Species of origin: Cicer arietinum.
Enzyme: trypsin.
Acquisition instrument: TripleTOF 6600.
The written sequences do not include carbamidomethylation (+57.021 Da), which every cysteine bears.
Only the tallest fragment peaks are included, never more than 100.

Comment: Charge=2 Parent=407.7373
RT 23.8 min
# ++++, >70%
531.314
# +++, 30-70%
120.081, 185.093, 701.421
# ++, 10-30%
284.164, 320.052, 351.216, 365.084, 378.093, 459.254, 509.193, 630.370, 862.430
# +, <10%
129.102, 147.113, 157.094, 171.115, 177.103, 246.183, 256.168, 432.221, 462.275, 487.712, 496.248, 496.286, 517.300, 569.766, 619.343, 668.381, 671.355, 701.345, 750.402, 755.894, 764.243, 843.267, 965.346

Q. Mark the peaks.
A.
  147.113 y1
  246.183 y2
  531.314 y5
  630.370 y6
  701.421 y7
  351.216 y7(2+)
  185.093 b2
  284.164 b3
  129.102 y1-H2O
  256.168 a3
  171.115 int(AV)

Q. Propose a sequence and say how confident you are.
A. (ac)-AAVGVEVK (prob. 0.95)

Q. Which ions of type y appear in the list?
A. y1, y2, y5, y6 and y7.

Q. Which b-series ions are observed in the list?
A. b2 and b3.

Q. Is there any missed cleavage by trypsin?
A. No missed cleavages.

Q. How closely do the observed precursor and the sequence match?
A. Against the calculated m/z of 407.7371, the error is +0.5 ppm.